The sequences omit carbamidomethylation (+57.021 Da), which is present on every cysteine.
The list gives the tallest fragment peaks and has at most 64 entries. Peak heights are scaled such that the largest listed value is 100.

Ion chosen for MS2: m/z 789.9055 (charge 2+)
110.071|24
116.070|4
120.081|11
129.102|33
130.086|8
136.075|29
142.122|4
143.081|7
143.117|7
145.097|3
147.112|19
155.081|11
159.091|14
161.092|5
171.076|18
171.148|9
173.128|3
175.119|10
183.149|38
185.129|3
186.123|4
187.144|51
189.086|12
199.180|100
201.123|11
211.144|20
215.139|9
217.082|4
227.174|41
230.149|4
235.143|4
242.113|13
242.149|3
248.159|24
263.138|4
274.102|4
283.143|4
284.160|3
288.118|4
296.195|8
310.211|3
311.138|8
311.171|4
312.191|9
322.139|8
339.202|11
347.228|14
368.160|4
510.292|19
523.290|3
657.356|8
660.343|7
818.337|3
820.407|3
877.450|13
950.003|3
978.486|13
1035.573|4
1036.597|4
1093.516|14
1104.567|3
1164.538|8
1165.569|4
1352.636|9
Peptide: LLSTADTGYFYVTK
Estimated probability: 99%
Modifications: none
Molecular formula: C74H111N15O23
Error: -0.8 ppm
Share of listed intensity explained: 61%
Measured neutral mass: 1577.796 Da
Residues whose order the peaks leave open: S3-T4, G8-Y9
Marked peaks: imm F 120.081; y1-H2O 129.102; y1-NH3 130.086; imm Y 136.075; y1 147.112; int(ST-CO) 161.092; int(ST-H2O) 171.076; int(LS-CO) 173.128; int(ST) 189.086; a2 199.180; int(LS) 201.123; int(DT) 217.082; b2 227.174; y2-H2O 230.149; int(YV-CO) 235.143; y2 248.159; int(YV) 263.138; int(DTG) 274.102; int(YF-CO) 283.143; int(TAD) 288.118; b3-H2O 296.195; int(YF) 311.138; int(TGY) 322.139; y3 347.228; int(GYF) 368.160; y4 510.292; y5 657.356; y7 877.450; y8 978.486; y9 1093.516; y10 1164.538; y12 1352.636

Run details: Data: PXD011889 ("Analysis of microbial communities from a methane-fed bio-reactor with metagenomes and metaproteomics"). Experimental condition: organism: bioreactor microbial community (Methylocystis, Pseudoxanthomonas, Meiothermus); treatment: methane with selenate as electron acceptor. Peptides were generated by digestion with trypsin. Instrument: Q Exactive Plus; fragmentation: HCD.